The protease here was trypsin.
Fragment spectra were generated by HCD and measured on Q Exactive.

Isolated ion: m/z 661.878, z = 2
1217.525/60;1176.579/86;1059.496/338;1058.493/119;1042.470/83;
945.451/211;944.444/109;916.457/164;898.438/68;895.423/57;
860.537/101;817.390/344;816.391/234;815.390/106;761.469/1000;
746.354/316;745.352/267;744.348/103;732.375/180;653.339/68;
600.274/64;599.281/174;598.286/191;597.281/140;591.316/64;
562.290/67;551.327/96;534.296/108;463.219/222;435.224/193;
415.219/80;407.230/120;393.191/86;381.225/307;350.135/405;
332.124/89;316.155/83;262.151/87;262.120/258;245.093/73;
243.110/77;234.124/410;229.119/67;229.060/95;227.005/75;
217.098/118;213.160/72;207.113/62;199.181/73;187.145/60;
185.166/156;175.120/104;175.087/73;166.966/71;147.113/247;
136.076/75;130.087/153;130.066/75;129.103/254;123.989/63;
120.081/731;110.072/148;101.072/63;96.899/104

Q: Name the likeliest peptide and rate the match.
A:
- FSDLVPIGLPHK (prob. 0.99)

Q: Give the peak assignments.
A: 110.072 is imm H, 120.081 is imm F, 129.103 is y1-H2O, 130.087 is y1-NH3, 147.113 is y1, 207.113 is a2, 217.098 is b2-H2O, 332.124 is b3-H2O, 350.135 is b3, 381.225 is y3, 415.219 is int. SDLV, 435.224 is a4, 463.219 is b4, 534.296 is a5, 551.327 is y5, 562.290 is b5, 761.469 is y7, 860.537 is y8

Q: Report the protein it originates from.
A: Cytochrome P450 2B9 (Cyp2b9, P12790), residues 359 to 370.

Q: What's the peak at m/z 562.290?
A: The annotation at m/z 562.290 is b5, which stands for the first 5 residues (FSDLV), charge 1+.

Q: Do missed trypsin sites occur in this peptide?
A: The peptide contains none.